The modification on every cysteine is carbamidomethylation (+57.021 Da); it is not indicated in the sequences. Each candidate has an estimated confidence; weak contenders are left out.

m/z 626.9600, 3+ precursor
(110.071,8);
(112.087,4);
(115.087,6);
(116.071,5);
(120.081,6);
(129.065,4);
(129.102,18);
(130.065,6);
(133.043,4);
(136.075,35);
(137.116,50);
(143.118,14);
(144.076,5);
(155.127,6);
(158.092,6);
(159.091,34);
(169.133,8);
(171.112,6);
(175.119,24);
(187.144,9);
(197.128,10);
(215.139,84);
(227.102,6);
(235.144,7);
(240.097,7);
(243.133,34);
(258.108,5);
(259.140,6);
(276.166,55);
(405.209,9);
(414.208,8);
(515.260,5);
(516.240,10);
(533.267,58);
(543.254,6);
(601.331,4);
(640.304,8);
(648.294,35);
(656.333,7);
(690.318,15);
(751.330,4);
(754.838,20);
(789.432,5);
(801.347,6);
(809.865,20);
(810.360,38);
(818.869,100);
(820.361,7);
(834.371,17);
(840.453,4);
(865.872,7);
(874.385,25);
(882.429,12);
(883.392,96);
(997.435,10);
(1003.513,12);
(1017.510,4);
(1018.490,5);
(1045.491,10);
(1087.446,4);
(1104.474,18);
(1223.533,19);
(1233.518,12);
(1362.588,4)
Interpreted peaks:
y1 +R	175.119
y2 +T	276.166
y3 +E	405.209
y4 +Q	533.267
y5 +D	648.294
y6 +W	834.371
y7 +Y	997.435
y9 +PE	1223.533
y10²⁺ +R	690.318
y11²⁺ +E	754.838
y12²⁺ +Q	818.869
y13²⁺ +E	883.392
b2 +IE	243.133
b5 +QER	656.333
b7 +PE	882.429
b8 +Y	1045.491
y1-NH3	158.092
y2-NH3	259.140
y4-H2O	515.260
y4-NH3	516.240
y12-H2O²⁺	809.865
y12-NH3²⁺	810.360
y13-H2O²⁺	874.385
a2	215.139
int(PE)	227.102
int(EQ-H2O)	240.097
int(EQ)	258.108
int(QER)	414.208
int(EQER)	543.254
Imm-R-NH3	112.087
Imm-Y	136.075
Imm-W	159.091
Best match: IEQERPEYWDQETR
Estimated probability: 99%
Alternative assignments: nothing close
Mods: none
Precursor error: +2.0 ppm
Backbone bonds with an ion: 12 of 13
Measured neutral mass: 1877.858 Da

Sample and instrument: Sample from Homo sapiens. Sample conditions: material: primary proximal tubular epithelial cells; method: SILAC spike-in (heavy reference), Q Exactive. MS/MS fragmentation: HCD.